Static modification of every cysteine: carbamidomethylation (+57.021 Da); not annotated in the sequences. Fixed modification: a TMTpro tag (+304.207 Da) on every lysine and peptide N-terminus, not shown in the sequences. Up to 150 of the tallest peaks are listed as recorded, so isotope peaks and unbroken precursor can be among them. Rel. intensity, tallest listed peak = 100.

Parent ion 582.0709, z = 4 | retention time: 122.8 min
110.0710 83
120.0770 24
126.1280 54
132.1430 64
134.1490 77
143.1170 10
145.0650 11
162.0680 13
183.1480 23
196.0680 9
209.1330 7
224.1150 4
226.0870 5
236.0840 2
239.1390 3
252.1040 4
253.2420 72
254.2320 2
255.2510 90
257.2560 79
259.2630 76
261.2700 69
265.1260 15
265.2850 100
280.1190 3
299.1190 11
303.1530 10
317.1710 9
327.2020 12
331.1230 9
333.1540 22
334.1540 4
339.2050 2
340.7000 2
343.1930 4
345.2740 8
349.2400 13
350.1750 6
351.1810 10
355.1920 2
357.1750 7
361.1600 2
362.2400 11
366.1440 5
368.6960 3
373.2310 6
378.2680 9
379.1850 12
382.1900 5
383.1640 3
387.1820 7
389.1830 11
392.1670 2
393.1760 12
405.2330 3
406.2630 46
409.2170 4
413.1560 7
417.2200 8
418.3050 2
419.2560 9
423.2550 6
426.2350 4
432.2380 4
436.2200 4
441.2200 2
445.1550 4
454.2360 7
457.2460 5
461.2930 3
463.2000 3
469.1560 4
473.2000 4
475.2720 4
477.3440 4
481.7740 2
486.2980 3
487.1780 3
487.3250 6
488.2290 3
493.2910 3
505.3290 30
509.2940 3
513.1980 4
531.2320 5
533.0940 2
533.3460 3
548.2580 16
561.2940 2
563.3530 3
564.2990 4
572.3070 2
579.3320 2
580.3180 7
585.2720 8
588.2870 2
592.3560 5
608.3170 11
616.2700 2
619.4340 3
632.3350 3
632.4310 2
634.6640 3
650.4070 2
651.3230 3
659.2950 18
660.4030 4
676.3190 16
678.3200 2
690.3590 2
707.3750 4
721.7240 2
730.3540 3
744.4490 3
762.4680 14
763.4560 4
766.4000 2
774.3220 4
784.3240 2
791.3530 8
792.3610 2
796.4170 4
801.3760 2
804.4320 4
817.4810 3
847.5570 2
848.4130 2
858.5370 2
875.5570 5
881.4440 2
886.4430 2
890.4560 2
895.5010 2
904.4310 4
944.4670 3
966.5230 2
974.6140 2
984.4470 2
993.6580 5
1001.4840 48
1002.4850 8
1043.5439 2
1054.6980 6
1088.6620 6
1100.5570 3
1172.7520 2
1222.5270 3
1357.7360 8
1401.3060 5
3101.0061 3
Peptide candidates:
1) TVISGLVNHVPLDQMQNR [0.99]
Modified residues: only the fixed ones; Elemental formula: C94[13C]7H170N28[15N]2O30S; Calculated monoisotopic mass: 2324.2595 Da; Explained intensity: 35%; Backbone bonds with an ion: 13 of 17; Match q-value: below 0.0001; Measured neutral mass: 2324.254 Da; Residues the ladder does not order: I3-G5, Q16-R18
Fragment matches: 110.0710 (immonium H), 126.1280 (reporter ion), 132.1430 (reporter ion), 134.1490 (reporter ion), 327.2020 (internal LVN), 357.1750 (internal LDQ), 378.2680 (a1), 406.2630 (b1), 417.2200 (y3), 487.3250 (b2-H2O), 505.3290 (b2), 531.2320 (y4-NH3), 548.2580 (y4), 585.2720 (internal PLDQM), 659.2950 (y5-NH3), 676.3190 (y5), 744.4490 (b5-H2O), 762.4680 (b5), 774.3220 (y6-NH3), 791.3530 (y6), 792.3610 (y6 isotope), 847.5570 (a6), 875.5570 (b6), 904.4310 (y7), 974.6140 (b7), 984.4470 (y8-NH3), 1001.4840 (y8), 1002.4850 (y8 isotope), 1088.6620 (b8), 1100.5570 (y9)

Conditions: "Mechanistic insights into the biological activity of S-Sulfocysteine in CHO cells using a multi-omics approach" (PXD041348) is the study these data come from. The origin of the sample is Cricetulus griseus. Sample conditions: run type: fraction series; strain: CHO-K1 GS; material: cells; extract: tryptic peptides, high pH reversed-phase fraction; fraction: fraction 4. The digest was prepared with trypsin. The instrument was timsTOF Pro.